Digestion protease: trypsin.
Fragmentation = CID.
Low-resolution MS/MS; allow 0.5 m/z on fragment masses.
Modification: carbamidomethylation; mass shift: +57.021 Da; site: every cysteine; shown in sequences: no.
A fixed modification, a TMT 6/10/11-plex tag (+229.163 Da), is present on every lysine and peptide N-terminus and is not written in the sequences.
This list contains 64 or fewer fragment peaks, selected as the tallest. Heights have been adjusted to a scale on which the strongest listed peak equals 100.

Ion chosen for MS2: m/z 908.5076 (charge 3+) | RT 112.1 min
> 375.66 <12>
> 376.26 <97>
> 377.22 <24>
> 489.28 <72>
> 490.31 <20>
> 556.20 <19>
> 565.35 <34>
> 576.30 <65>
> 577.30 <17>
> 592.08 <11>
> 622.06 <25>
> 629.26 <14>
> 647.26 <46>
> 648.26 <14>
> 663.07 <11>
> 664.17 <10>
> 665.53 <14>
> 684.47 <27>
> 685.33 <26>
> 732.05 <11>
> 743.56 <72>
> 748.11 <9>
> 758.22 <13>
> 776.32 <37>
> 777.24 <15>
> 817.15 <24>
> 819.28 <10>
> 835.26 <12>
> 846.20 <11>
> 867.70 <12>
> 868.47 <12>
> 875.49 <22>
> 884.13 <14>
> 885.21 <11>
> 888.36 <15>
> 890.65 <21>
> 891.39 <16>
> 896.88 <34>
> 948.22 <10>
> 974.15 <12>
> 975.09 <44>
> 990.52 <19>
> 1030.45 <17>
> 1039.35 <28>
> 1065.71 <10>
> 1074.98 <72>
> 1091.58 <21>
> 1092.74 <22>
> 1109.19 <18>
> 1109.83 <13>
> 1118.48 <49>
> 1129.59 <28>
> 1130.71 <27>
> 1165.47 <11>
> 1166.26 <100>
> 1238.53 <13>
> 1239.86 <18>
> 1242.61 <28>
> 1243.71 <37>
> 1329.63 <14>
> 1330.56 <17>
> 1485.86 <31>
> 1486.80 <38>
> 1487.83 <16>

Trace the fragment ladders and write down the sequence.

Taking the precursor at m/z 908.5076 with its charge of 3+, we get a neutral mass of 2722.501 Da.

Here is the y series, read from the C-terminus and starting from water plus a proton (19.018):
y1 376.26: +357.24 = K(+229.16)
y2 489.28: +113.02 = L/I
y3 576.30: +87.02 = S
y4 647.26: +70.96 = A
y5 776.32: +129.06 = E
y6 875.49: +99.17 = V
y7 990.52: +115.03 = D
y8 1091.58: +101.06 = T
y9 1238.53: +146.95 = F
Between the last y ion and the whole peptide (MH+): 1484.98 = a gap, left open

The b ions, taken from the N-terminus, build up from a proton (1.007):
b(n) 556.20: +555.19 = possibly Y + Y, after taking off the terminal +229.16
b(n) 684.47: +128.27 = Q
b(n) 1030.45: +345.98 = a gap, perhaps C(+57.02) + W
b(n) 1129.59: +99.14 = V
b(n) 1242.61: +113.02 = L/I
b(n) 1329.63: +87.02 = S
b(n) 1485.86: +156.23 = a gap, perhaps R, or G + V

These singly charged ions give only part of the sequence: {555.19}Q{345.98}VLS{156.23}FTDVEASLK. L = Leu or Ile.

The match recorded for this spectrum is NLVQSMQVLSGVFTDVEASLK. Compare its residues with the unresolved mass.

[+229.1629]-NLV weighs 555.358, for the gap of 555.19.
SMQ weighs 346.131, for the gap of 345.98.
GV weighs 156.090, for the gap of 156.23.
Whole peptide: calculated 2722.498 Da, measured 2722.501.

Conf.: 0.99
Peak assignments: 376.26 [y1], 743.56 [b12++], 1074.98 [b18++], 489.28 [y2], 576.30 [y3], 1118.48 [b19++], 647.26 [y4], 776.32 [y5], 565.35 [b8++], 1485.86 [b12], 1242.61 [b9], 1129.59 [b8], 1039.35 [b17++], 684.47 [b4], 817.15 [b13++], 377.22 [y1 isotope], 875.49 [y6], 1091.58 [y8], 490.31 [y2 isotope], 556.20 [b3], 990.52 [y7], 1109.19 [b19-H2O++], 577.30 [y3 isotope], 1030.45 [b7], 777.24 [y5 isotope], 648.26 [y4 isotope], 629.26 [y4-H2O], 665.53 [b10++], 1329.63 [b10], 1238.53 [y9], 867.70 [b14++], 1065.71 [b18-H2O++]